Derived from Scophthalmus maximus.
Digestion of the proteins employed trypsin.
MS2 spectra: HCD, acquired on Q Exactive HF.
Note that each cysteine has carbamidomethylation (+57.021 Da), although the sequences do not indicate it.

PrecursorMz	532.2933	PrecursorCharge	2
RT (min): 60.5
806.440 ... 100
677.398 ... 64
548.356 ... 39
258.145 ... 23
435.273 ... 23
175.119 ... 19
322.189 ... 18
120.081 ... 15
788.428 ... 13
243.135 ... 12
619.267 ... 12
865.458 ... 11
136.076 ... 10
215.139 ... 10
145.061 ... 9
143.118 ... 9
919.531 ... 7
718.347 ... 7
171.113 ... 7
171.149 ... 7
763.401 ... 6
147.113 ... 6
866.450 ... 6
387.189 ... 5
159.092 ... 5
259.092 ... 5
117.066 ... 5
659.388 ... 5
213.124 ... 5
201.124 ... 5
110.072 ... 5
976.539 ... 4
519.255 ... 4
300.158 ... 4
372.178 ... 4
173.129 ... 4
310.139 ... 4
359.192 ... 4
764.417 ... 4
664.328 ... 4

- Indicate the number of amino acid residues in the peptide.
  Residue count: 9.

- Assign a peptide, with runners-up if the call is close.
  SGLEELLFR (confident)

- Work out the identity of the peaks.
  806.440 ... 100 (y6)
677.398 ... 64 (y5)
548.356 ... 39 (y4)
258.145 ... 23 (b3)
435.273 ... 23 (y3)
175.119 ... 19 (y1)
322.189 ... 18 (y2)
120.081 ... 15 (F immonium)
788.428 ... 13 (y6-H2O)
243.135 ... 12 (int LE)
619.267 ... 12 (unassigned)
865.458 ... 11 (unassigned)
136.076 ... 10 (unassigned)
215.139 ... 10 (int LE-CO)
145.061 ... 9 (b2)
143.118 ... 9 (int GL-CO)
919.531 ... 7 (y7)
718.347 ... 7 (unassigned)
171.113 ... 7 (int GL)
171.149 ... 7 (unassigned)
763.401 ... 6 (unassigned)
147.113 ... 6 (unassigned)
866.450 ... 6 (unassigned)
387.189 ... 5 (b4)
159.092 ... 5 (unassigned)
259.092 ... 5 (int EE)
117.066 ... 5 (a2)
659.388 ... 5 (y5-H2O)
213.124 ... 5 (unassigned)
201.124 ... 5 (unassigned)
110.072 ... 5 (unassigned)
976.539 ... 4 (y8)
519.255 ... 4 (unassigned)
300.158 ... 4 (int GLE)
372.178 ... 4 (int LEE)
173.129 ... 4 (unassigned)
310.139 ... 4 (unassigned)
359.192 ... 4 (a4)
764.417 ... 4 (unassigned)
664.328 ... 4 (unassigned)